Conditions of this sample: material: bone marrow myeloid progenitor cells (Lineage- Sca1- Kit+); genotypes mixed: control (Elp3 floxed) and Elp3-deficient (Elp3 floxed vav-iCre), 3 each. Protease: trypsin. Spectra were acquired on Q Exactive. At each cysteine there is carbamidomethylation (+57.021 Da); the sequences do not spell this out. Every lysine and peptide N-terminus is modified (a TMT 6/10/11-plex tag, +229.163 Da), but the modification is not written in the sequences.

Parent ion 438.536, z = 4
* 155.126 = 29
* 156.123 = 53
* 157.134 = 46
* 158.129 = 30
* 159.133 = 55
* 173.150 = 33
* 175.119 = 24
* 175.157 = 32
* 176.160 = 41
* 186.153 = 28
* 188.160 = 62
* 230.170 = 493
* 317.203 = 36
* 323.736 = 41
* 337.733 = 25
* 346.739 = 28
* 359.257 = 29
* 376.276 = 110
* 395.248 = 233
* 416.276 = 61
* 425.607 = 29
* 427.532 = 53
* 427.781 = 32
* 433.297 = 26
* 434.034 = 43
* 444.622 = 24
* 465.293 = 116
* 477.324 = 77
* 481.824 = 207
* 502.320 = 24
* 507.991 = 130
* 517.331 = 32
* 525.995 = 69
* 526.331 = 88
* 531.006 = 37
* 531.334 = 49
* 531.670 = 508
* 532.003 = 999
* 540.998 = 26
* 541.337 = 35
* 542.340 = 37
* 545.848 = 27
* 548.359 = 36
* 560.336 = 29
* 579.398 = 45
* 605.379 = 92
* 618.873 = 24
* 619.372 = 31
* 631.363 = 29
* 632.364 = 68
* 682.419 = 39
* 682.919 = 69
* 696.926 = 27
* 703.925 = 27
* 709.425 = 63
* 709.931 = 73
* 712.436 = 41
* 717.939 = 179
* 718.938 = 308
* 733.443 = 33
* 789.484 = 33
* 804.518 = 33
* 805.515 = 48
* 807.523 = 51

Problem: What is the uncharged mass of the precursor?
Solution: Computed: 1750.115 Da. Method: (m/z − 1.00728) × 4.

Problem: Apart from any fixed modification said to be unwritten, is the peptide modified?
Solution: None.

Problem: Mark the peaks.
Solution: cleaved tag at 230.170, b1 at 317.203, b2++ at 337.733, y1 at 376.276, b3++ at 395.248, b6+++ at 425.607, prec-H2O++++ at 434.034, y2 at 477.324, y5++ at 481.824, y3-NH3 at 531.334, y3 at 548.359, y4 at 605.379, b3 at 789.484

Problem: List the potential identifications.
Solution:
1. SKDKGATK 99%

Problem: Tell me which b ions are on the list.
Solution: b1, b2, b3 and b6.